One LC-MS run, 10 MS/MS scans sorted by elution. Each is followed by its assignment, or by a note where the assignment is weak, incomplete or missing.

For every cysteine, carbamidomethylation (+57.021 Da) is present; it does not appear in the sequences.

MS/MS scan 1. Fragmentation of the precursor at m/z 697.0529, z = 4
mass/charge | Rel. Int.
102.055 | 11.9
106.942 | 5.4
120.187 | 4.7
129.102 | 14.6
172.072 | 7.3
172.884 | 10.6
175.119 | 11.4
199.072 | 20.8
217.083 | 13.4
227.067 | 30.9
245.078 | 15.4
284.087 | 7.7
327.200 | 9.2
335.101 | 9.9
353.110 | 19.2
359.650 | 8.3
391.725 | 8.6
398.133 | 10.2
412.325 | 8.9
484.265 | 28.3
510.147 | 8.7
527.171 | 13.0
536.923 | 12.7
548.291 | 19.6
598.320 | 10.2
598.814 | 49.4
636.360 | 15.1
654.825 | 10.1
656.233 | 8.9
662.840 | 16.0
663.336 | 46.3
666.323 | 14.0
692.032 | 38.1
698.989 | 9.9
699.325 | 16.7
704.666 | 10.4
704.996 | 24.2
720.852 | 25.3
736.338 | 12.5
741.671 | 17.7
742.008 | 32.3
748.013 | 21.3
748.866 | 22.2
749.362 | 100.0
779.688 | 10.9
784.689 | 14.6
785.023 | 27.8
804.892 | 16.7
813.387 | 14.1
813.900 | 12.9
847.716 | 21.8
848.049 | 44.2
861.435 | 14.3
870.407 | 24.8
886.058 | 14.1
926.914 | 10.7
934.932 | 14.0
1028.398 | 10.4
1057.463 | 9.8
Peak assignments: 102.06 a1+, 172.07 internal GN, 175.12 y1+, 217.08 a2+, 227.07 b2-H2O+, 245.08 b2+, 284.09 b3-H2O+, 327.20 y5++, 398.13 b4-H2O+, 484.27 y8++, 527.17 b5-H2O+, 548.29 y9++, 598.81 y10++, 636.36 y5-NH3+, 654.83 y11-NH3++, 663.34 y11++, 666.32 y17+++, 704.67 y18+++, 705.00 y18+++ iso1, 720.85 y12++, 749.36 y13++, 813.39 y14++, 847.72 y22+++, 848.05 y22+++ iso1, 870.41 y15++, 886.06 y23+++, 934.93 y16++, 1028.40 b9-H2O+
Interpretation: EDGNEEDKENQGDETQGQQ(deam)PPQRR (prob. 0.60); EDGNEEDKENQGDETQGQ(deam)QPPQRR (prob. 0.30); EDGNEEDKENQGDETQ(deam)GQQPPQRR (prob. 0.05)

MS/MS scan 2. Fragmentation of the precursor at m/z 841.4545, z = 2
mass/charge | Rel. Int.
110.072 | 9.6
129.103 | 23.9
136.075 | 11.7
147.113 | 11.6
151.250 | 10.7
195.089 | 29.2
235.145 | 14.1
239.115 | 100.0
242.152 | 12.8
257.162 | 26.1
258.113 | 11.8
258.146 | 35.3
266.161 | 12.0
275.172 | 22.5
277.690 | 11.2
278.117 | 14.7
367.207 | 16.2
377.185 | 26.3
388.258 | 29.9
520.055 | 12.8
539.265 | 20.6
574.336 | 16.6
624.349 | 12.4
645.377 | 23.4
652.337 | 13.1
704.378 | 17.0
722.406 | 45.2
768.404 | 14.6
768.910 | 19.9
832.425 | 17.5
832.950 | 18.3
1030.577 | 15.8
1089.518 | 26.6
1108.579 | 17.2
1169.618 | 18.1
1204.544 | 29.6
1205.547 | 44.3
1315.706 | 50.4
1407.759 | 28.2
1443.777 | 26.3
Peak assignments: 110.07 H immonium, 129.10 y1-H2O+, 147.11 y1+, 239.12 b2+, 242.15 internal IQ, 257.16 y2-H2O+, 258.15 y2-NH3+, 266.16 internal HK, 275.17 y2+, 367.21 b3+, 388.26 y3+, 539.27 b5+, 574.34 y4+, 624.35 a6+, 645.38 y5+, 652.34 b6+, 704.38 b12++, 722.41 y12++, 768.40 b13++, 768.91 b13++ iso1, 832.95 p-NH3++, 1030.58 y8+, 1108.58 b10+, 1315.71 y11+, 1407.76 b12+, 1443.78 y12+
Interpretation: THKGDIKQQ(deam)AWIQK (prob. 0.50); THKGDIKQ(deam)QAWIQK (prob. 0.45)

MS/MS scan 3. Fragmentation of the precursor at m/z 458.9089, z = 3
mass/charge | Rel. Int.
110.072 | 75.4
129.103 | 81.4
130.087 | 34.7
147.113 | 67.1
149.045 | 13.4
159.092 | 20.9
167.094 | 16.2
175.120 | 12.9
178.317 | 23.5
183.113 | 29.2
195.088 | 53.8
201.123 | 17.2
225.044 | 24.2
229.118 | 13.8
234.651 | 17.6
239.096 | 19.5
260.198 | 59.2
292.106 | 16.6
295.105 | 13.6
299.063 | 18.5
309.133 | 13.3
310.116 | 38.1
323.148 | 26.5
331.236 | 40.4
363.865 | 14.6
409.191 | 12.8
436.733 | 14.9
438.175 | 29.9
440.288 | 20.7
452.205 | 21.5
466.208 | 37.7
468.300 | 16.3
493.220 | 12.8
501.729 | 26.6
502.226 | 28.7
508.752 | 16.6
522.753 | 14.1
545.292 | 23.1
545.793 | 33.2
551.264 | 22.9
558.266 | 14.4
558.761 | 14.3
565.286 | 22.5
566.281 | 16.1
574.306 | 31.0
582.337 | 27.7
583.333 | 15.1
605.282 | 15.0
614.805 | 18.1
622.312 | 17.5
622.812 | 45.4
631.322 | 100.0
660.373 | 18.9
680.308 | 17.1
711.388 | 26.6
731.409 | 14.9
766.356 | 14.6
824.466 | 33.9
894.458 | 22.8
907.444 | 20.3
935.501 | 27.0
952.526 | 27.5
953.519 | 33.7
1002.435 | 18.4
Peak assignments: 110.07 H immonium, 129.10 y1-H2O+, 130.09 y1-NH3+, 147.11 y1+, 167.09 internal GH-CO, 195.09 internal GH, 201.12 a2+, 229.12 b2+, 234.65 y4++, 260.20 y2+, 310.12 internal N(deam)GH, 323.15 internal GHQ, 331.24 y3+, 363.87 y9+++, 438.18 internal N(deam)GHQ, 468.30 y4+, 522.75 b9++, 545.29 y9++, 551.26 b5+, 558.27 b10++, 565.29 y10-NH3++, 582.34 y5+, 614.81 b11++, 622.31 y11-H2O++, 622.81 y11-NH3++, 631.32 y11++, 711.39 y6+, 824.47 y7+, 907.44 b8+, 935.50 y8-NH3+, 952.53 y8+
Interpretation: LN(deam)GHQLENHALK (prob. 0.90); LNGHQ(deam)LENHALK (prob. 0.05)
Modified residues: deamidation on N2 | Backbone bonds with an ion: 11 of 11

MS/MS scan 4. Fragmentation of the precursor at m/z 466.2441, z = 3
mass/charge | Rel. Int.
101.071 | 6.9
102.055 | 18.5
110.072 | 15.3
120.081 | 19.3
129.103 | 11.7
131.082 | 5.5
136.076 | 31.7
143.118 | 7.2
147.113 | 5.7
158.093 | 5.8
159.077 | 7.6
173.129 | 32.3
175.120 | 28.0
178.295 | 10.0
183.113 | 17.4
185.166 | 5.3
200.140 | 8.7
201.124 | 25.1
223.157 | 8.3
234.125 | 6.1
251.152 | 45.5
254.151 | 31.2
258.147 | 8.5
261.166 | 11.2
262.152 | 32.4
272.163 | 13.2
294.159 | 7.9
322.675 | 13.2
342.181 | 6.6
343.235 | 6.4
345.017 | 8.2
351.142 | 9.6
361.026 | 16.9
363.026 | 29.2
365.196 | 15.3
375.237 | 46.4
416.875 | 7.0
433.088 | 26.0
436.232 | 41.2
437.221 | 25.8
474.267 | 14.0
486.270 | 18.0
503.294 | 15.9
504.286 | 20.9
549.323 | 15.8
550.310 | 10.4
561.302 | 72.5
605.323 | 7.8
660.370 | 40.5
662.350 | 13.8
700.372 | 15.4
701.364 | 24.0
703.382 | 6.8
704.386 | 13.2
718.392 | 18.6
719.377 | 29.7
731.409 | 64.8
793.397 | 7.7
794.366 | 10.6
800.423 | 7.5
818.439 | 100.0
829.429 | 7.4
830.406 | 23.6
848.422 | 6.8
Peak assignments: 102.06 E immonium, 110.07 H immonium, 158.09 y1-NH3+, 175.12 y1+, 223.16 a2+, 251.15 b2+, 262.15 y2+, 294.16 y5-H2O++, 322.68 y6-H2O++, 365.20 b3+, 375.24 y3+, 436.23 b4+, 486.27 y4-H2O+, 504.29 y4+, 549.32 b5+, 605.32 y5+, 662.35 y6+, 701.36 y7-H2O+, 719.38 y7+, 830.41 y8-H2O+, 848.42 y8+
Interpretation: LHNAIEGGTQ(deam)LSR (prob. 0.90)
Modified residues: deamidation on Q10 | Backbone bonds with an ion: 11 of 12

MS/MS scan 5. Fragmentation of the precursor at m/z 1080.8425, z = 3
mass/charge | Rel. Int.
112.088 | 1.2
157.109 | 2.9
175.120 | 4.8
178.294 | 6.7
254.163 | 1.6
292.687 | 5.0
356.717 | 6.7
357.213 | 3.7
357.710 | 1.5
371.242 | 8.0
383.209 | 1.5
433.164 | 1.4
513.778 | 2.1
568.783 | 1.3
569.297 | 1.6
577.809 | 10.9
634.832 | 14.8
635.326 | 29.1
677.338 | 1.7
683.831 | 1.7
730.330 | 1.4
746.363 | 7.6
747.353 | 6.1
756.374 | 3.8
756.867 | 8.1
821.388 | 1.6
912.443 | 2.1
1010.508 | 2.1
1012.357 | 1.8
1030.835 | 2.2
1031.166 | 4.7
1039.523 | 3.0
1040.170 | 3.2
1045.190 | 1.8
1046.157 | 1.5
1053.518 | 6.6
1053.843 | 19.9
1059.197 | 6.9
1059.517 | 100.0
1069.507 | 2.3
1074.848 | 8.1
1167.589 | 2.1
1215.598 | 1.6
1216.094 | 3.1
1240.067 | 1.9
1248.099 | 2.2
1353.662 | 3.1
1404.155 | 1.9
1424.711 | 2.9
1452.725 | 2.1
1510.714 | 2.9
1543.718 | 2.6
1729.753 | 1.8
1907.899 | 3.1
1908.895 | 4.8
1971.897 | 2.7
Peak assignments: 112.09 R-NH3 immonium, 157.11 y1-H2O+, 175.12 y1+, 254.16 b2+, 292.69 y5++, 356.72 y6++, 371.24 y3+, 513.78 y10++, 569.30 y11-NH3++, 577.81 y11++, 635.33 y12++, 677.34 b12++, 683.83 y13-H2O++, 746.36 b6+, 756.87 y15++, 821.39 y16++, 1059.52 p-CH4SO+++, 1074.85 p-H2O+++, 1167.59 b10+, 1216.09 y24-CH4SO++, 1248.10 y24++, 1353.66 b12+, 1452.73 b13+, 1907.90 b18-CH4SO+, 1908.90 b18-CH4SO+ iso1, 1971.90 b18+
Interpretation: RPQYSNPPVQGEVM(ox)EGADN(deam)QGAGEQGRPVR (prob. 0.90); RPQYSNPPVQGEVM(ox)EGADNQ(deam)GAGEQGRPVR (prob. 0.05)
Modified residues: oxidation on M14 and deamidation on N19 | Backbone bonds with an ion: 14 of 29

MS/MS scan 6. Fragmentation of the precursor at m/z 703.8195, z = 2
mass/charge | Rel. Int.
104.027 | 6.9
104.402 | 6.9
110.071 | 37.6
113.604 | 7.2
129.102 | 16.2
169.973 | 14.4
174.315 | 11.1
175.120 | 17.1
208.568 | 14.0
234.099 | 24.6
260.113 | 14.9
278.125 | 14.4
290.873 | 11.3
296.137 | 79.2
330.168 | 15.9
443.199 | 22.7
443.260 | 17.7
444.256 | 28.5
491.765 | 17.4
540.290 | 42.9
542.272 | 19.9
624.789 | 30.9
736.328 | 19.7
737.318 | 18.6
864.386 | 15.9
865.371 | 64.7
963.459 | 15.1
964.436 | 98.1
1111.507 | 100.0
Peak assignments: 110.07 H immonium, 175.12 y1+, 278.13 b3-H2O+, 296.14 b3+, 443.20 b4+, 542.27 b5+, 624.79 y9++, 736.33 y5+, 865.37 y6+, 964.44 y7+, 1111.51 y8+
Interpretation: GTHFVQ(deam)LCCQR (prob. 0.75); GTHFVQLCCQ(deam)R (prob. 0.20)

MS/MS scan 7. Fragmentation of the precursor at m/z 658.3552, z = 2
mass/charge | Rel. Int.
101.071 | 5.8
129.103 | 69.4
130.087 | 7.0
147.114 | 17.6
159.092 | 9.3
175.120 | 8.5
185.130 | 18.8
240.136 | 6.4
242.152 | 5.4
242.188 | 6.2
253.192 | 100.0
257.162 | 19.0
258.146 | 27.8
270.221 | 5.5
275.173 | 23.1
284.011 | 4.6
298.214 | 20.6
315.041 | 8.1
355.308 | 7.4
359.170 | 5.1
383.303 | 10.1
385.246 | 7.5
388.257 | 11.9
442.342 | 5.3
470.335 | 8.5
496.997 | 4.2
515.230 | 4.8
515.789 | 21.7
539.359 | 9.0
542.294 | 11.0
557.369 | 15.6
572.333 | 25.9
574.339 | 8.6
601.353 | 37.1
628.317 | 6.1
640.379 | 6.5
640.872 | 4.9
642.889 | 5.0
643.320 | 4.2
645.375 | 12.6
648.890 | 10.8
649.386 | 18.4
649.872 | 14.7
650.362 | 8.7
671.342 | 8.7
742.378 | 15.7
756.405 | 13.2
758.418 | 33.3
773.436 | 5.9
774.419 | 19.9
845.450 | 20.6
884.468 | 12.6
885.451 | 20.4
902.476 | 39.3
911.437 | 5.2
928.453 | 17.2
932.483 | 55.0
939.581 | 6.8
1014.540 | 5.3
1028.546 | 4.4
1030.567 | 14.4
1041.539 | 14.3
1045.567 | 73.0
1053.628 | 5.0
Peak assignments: 101.07 Q immonium, 129.10 y1-H2O+, 130.09 y1-NH3+, 147.11 y1+, 159.09 W immonium, 257.16 y2-H2O+, 258.15 a3+, 275.17 y2+, 388.26 y3+, 515.23 internal QQ(deam)AW, 515.79 y8++, 542.29 b5+, 572.33 y9++, 574.34 y4+, 645.38 y5+, 671.34 b6+, 742.38 b7+, 774.42 y6+, 885.45 y7-NH3+, 902.48 y7+, 911.44 b8-NH3+, 928.45 b8+, 1030.57 y8+, 1041.54 b9+
Interpretation: GDIKQQ(deam)AWIQK (prob. 0.98)
Modified residues: deamidation on Q6 | Backbone bonds with an ion: 9 of 10

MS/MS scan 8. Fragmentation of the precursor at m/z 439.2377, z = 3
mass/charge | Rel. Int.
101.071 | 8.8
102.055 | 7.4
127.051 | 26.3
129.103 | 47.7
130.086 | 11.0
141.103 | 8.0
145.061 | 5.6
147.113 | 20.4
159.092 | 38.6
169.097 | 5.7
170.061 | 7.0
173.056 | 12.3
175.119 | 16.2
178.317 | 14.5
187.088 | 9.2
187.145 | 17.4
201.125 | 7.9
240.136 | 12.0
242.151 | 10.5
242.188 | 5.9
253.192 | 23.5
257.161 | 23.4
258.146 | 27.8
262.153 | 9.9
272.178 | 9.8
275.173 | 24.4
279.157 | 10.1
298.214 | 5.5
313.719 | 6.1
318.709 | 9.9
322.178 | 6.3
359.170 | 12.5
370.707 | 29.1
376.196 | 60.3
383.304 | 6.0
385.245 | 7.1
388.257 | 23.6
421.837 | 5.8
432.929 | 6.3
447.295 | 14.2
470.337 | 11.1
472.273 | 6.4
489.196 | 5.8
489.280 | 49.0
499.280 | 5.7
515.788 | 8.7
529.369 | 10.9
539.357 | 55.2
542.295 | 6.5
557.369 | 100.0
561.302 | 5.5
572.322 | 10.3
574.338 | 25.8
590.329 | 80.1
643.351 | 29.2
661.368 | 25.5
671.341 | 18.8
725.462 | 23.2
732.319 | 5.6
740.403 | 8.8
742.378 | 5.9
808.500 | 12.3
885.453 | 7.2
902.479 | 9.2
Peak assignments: 101.07 Q immonium, 129.10 y1-H2O+, 130.09 y1-NH3+, 145.06 a2+, 147.11 y1+, 159.09 W immonium, 173.06 b2+, 257.16 y2-H2O+, 258.15 a3+, 275.17 y2+, 279.16 y4-NH3++, 388.26 y3+, 515.79 y8++, 542.30 b5+, 574.34 y4+, 671.34 b6+, 742.38 b7+, 885.45 y7-NH3+, 902.48 y7+
Interpretation: GDIKQQ(deam)AWIQK (prob. 0.95)
Modified residues: deamidation on Q6 | Backbone bonds with an ion: 9 of 10

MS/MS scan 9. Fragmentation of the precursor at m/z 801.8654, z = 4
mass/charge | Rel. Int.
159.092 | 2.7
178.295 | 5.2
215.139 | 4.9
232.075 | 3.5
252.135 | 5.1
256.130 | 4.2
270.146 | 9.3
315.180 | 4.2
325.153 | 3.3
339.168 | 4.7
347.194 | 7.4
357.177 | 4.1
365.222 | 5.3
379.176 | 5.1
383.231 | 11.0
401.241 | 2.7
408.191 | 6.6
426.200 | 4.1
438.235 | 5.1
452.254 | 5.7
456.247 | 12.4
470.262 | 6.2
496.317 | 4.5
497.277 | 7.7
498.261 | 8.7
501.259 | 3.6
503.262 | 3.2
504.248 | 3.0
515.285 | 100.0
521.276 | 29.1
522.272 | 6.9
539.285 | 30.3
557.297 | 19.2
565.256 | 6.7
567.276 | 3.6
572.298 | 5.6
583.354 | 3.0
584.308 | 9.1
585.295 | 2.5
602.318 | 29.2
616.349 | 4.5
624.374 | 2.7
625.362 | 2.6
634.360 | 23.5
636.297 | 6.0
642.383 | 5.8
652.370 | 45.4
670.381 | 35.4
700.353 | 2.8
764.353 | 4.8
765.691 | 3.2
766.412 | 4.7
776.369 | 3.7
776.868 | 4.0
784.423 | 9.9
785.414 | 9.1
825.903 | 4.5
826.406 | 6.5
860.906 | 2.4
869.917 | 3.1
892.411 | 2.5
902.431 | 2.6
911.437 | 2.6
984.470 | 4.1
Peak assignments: 159.09 W immonium, 232.08 b2+, 315.18 y3-CH4SO+, 379.18 y3+, 501.26 y4-CH4SO+, 565.26 y4+, 572.30 y5-CH4SO+, 636.30 y5+, 700.35 y6-CH4SO+, 764.35 y6+, 776.37 b14++, 776.87 b14++ iso1, 825.90 b15++, 826.41 b15++ iso1, 860.91 b16-NH3++, 892.41 y7+, 911.44 b17-NH3++
Interpretation: ACATKPEELSVHNNVSTQSN(deam)GSQQAWGM(ox)R (prob. 0.30); ACATKPEELSVHNNVSTQ(deam)SNGSQQAWGM(ox)R (prob. 0.25); ACATKPEELSVHN(deam)NVSTQSNGSQQAWGM(ox)R (prob. 0.15); ACATKPEELSVHNN(deam)VSTQSNGSQQAWGM(ox)R (prob. 0.15)

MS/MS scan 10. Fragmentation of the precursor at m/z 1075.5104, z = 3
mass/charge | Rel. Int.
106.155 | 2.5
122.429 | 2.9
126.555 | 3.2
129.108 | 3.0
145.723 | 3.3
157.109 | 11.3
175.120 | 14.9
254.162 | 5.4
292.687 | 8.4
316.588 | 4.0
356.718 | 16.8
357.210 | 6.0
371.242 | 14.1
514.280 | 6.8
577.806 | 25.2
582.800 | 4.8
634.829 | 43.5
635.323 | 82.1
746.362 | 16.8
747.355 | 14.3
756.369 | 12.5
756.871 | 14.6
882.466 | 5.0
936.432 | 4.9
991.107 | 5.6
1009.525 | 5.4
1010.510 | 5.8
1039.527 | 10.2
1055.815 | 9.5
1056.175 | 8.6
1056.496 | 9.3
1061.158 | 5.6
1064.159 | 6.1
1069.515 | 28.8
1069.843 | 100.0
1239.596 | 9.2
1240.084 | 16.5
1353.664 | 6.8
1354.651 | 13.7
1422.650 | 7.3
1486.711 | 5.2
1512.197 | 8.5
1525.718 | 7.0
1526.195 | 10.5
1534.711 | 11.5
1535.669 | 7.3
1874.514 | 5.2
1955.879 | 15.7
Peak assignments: 157.11 y1-H2O+, 175.12 y1+, 254.16 b2+, 292.69 y5++, 356.72 y6++, 371.24 y3+, 577.81 y11++, 635.32 y12++, 746.36 b6+, 756.87 y15++, 936.43 y18++, 1009.53 y10-NH3+, 1039.53 b9+, 1069.52 p-H2O+++, 1069.84 p-NH3+++, 1240.08 y24++, 1353.66 b12+, 1525.72 b29++, 1526.20 y29-NH3++, 1534.71 y29++, 1955.88 b18+
Interpretation: RPQYSNPPVQGEVMEGADN(deam)QGAGEQGRPVR (prob. 0.60); RPQYSNPPVQGEVMEGADNQGAGEQ(deam)GRPVR (prob. 0.20)

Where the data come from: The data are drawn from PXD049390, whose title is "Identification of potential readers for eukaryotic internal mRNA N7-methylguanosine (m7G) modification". Taxon: Homo sapiens. Proteolytic enzyme: trypsin. The experiment used Orbitrap Fusion Lumos as its mass spectrometer.